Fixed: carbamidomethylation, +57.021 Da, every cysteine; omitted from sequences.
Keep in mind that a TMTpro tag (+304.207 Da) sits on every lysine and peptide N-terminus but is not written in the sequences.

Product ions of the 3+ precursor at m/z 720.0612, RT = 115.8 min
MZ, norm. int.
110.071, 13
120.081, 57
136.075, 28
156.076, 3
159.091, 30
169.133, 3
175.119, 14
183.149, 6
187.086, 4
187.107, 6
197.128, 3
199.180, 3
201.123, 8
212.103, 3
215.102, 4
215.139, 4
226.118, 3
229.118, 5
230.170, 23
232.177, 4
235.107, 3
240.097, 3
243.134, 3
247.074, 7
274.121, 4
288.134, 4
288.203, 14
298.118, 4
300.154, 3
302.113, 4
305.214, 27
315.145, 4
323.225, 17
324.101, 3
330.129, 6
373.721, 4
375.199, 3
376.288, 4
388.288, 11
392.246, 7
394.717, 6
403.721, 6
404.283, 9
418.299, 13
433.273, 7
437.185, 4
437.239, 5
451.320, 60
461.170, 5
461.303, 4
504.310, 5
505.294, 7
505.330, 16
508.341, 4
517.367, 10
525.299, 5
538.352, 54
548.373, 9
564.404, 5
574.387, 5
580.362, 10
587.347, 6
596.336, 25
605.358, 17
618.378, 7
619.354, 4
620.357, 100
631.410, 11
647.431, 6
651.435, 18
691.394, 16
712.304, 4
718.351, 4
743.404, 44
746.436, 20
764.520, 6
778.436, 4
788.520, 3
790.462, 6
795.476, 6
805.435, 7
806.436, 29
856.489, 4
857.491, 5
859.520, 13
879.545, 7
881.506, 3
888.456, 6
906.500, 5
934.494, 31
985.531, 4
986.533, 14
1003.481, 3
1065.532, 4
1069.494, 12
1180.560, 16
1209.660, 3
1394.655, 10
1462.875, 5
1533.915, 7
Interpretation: SLDWQMDVDLLSK
Confidence in the match: almost certain, 99%
Calculated mass: 2157.1637 Da
Precursor error: -0.9 ppm
Cleavages seen: 12 of 12
Organism: Mus musculus
Neutral mass: 2157.162 Da
Order not shown by the fragments: none
Peak assignments: 159.091 immonium W; 305.214 intact tag; 330.129 internal DVD; 392.246 b1; 451.320 y1; 461.170 internal MDVD; 505.330 b2; 538.352 y2; 620.357 b3; 651.435 y3; 764.520 y4; 778.436 a4; 806.436 b4; 879.545 y5; 906.500 a5; 934.494 b5; 1065.532 b6; 1180.560 b7; 1394.655 b9
Another precursor seems to contribute: QATPPIELDAVWEDIR, 3+, precursor 719.72. Ions: 175.119 y1; 288.203 y2; 504.310 b2; 605.358 b3; 718.351 y5; 888.456 y7; 1003.481 y8

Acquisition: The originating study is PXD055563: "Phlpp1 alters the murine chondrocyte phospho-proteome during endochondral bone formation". Source species: Mus musculus. Conditions of this sample: material: chondrocytes; extract: total protein (unenriched); fraction: 08. Proteolysis was carried out with trypsin. Recorded on Orbitrap Fusion Lumos.